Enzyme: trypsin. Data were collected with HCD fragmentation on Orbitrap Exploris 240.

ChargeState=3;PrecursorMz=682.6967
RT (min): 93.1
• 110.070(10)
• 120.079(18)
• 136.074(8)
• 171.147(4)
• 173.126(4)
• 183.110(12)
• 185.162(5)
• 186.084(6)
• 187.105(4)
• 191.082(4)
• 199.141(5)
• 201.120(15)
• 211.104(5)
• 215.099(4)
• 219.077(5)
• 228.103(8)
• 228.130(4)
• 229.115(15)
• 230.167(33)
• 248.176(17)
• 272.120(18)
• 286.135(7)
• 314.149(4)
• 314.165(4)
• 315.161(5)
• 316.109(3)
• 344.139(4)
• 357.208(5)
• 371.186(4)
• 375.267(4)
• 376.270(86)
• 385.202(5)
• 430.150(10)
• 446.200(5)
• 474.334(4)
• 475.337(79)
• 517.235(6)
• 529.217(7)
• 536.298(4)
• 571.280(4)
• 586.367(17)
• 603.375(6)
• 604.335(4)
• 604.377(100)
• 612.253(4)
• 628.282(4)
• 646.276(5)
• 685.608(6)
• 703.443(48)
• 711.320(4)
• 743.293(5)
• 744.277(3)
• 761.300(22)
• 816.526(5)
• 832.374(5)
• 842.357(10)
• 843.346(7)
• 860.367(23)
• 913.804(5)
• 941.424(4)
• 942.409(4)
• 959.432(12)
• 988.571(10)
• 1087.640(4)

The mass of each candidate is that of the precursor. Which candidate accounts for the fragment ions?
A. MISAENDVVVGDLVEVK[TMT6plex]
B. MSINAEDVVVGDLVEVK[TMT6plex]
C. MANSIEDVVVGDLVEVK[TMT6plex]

B

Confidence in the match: secure, 99%
Matched peaks: y1 = 376.27, y2 = 475.34, y3 = 604.38, y4 = 703.44, y5 = 816.53, y7 = 988.57, y8 = 1087.64, b2 = 219.08, b4 = 446.20, b5 = 517.24, b6 = 646.28, b7 = 761.30, b8 = 860.37, b9 = 959.43, y3-H2O = 586.37, b3-H2O = 314.15, b7-H2O = 743.29, b7-NH3 = 744.28, b8-H2O = 842.36, b8-NH3 = 843.35, b9-H2O = 941.42, b9-NH3 = 942.41, a2 = 191.08, a8 = 832.37, int(VV-CO) = 171.15, int(SI-CO) = 173.13, int(SI-H2O) = 183.11, int(NA) = 186.08, int(DV-CO) = 187.11, int(VV) = 199.14, int(SI) = 201.12, int(DV) = 215.10, int(IN) = 228.13, int(DL) = 229.12, int(VGD) = 272.12, int(GDL) = 286.14, int(DVV) = 314.17, int(SIN) = 315.16, int(AED) = 316.11, int(EDV) = 344.14, int(VVGD) = 371.19, int(VGDL) = 385.20, int(NAED) = 430.15, cleaved tag = 230.17